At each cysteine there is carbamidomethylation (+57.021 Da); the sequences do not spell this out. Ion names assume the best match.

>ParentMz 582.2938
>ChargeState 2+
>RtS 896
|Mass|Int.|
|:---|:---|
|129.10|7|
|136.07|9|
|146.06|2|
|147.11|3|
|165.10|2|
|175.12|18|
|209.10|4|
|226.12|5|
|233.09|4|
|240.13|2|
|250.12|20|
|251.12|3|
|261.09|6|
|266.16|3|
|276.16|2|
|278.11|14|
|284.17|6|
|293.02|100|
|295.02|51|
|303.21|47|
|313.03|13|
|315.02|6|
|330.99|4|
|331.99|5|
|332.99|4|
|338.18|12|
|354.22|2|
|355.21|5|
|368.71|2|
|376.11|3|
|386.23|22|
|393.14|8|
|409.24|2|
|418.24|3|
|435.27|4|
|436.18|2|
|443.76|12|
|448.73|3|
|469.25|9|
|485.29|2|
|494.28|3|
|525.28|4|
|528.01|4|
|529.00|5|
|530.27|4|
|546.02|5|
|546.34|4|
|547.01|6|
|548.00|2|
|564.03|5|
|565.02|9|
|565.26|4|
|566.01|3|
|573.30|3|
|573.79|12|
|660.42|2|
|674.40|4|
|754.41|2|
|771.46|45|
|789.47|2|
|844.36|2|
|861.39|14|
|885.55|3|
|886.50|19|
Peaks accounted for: {"303.21": "y2", "771.46": "y6", "386.23": "y6++", "250.12": "a2", "175.12": "y1", "861.39": "b7", "278.11": "b2", "573.79": "parent-NH3++", "469.25": "int(DPQK)", "136.07": "immonium Y", "393.14": "b3", "261.09": "b2-NH3", "674.40": "y5", "546.34": "y4", "525.28": "y8++", "418.24": "y3", "376.11": "b3-NH3", "573.30": "parent-H2O++", "754.41": "y6-NH3", "354.22": "int(PQK)", "844.36": "b7-NH3"}
Suggested sequence: NYDPQKDKR
Confidence: 0.99
Modifications: none
Chemical formula: C49H78N16O17
Calculated monoisotopic mass: 1162.5731 Da
Precursor mass error: -0.0 ppm
Share of listed intensity explained: 42%
Cleavages seen: 8 of 8
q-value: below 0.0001
Protein: Large ribosomal subunit protein uL1 (RPL10A, P62906)
Measured neutral mass: 1162.573 Da
Order taken from the database: none

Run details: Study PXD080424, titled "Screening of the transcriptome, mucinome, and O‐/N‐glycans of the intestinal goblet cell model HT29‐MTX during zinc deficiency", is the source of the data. Species of origin: Homo sapiens. Digestion of the proteins employed trypsin. Instrument used: Orbitrap Eclipse. Fragmentation used: HCD.